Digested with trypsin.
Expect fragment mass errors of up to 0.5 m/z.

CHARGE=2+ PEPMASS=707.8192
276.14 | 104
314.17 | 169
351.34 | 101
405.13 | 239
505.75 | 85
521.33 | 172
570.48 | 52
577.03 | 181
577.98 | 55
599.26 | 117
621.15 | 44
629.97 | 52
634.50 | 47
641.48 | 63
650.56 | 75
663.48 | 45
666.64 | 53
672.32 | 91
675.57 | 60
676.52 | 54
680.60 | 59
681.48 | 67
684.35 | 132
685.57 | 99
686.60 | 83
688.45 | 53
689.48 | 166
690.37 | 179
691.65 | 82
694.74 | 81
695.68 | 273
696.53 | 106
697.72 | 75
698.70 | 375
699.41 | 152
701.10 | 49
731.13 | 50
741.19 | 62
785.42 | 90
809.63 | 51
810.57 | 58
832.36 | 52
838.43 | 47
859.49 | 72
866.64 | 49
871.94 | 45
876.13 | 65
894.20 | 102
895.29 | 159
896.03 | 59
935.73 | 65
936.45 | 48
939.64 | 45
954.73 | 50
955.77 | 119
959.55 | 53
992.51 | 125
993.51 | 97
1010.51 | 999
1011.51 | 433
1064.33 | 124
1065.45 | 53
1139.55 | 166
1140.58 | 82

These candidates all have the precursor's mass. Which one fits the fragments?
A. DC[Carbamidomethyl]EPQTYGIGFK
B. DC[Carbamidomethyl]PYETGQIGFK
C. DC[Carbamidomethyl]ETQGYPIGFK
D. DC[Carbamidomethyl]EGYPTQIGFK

DC[Carbamidomethyl]EPQTYGIGFK (A). b and y ions matched in the spectrum: 15 for A, 7 for B, 11 for C and 9 for D.

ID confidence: firm, 99%
Peak annotations:
1010.51: y9
1011.51: y9 M+1
698.70: precursor-H2O++
405.13: b3
521.33: y5
1139.55: y10
684.35: y6
992.51: y9-H2O
1064.33: b9
276.14: b2 or y2-H2O
894.20: b7
351.34: y3
785.42: y7
505.75: y9++
1140.58: y10 M+1
1065.45: b9 M+1
731.13: b6